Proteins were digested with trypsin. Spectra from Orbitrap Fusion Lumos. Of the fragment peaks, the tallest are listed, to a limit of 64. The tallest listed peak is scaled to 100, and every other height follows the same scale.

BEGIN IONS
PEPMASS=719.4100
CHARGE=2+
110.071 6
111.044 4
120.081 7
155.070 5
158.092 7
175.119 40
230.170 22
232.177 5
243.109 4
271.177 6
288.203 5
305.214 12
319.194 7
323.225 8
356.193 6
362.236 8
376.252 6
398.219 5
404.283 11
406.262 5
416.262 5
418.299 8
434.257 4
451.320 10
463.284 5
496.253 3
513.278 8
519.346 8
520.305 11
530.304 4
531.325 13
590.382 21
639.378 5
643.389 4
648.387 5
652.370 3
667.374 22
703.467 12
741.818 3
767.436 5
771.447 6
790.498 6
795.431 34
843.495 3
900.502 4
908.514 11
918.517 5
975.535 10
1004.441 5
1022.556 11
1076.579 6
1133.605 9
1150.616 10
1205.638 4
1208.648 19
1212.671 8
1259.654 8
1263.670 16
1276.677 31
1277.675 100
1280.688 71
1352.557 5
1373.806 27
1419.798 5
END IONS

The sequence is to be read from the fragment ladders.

For the precursor at m/z 719.4100 in charge state 2+, the neutral mass is 1436.805 Da.

y series, C-terminal end first, starting from the mass of water plus a proton (19.018):
y1 175.119: +156.101 = R
y2 288.203: +113.084 = L/I
y3 416.262: +128.059 = Q
y4 530.304: +114.042 = N
y5 643.389: +113.085 = L/I
y6 771.447: +128.058 = Q
y7 918.517: +147.070 = F
y8 975.535: +57.018 = G
y9 1076.579: +101.044 = T
Remaining mass between the last y ion and MH+: 361.23 = G with the terminal +304.21

b ions in order from the N-terminus, measured from a proton (1.007):
b1 362.236: +361.229 = G with the terminal +304.21
b2 463.284: +101.048 = T
b3 520.305: +57.021 = G
b4 667.374: +147.069 = F
b5 795.431: +128.057 = Q
b6 908.514: +113.083 = L/I
b7 1022.556: +114.042 = N
b8 1150.616: +128.060 = Q
Going from the last b ion to the whole peptide (MH+ minus water): 269.19 = perhaps L/I + R (order unknown)

The peptide assignment is (+304.21)-GTGFQLNQLR, for which the calculated mass is 1436.806 Da. Telling L from I takes more than these masses.

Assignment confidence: 0.99
Fragment assignments:
120.081: Imm-F
158.092: y(1)-17
175.119: y(1)
271.177: y(2)-17
288.203: y(2)
305.214: whole tag
356.193: internal QLN
362.236: b(1)
416.262: y(3)
463.284: b(2)
513.278: y(4)-17
520.305: b(3)
530.304: y(4)
639.378: a(4)
643.389: y(5)
667.374: b(4)
767.436: a(5)
771.447: y(6)
795.431: b(5)
908.514: b(6)
918.517: y(7)
975.535: y(8)
1022.556: b(7)
1076.579: y(9)
1150.616: b(8)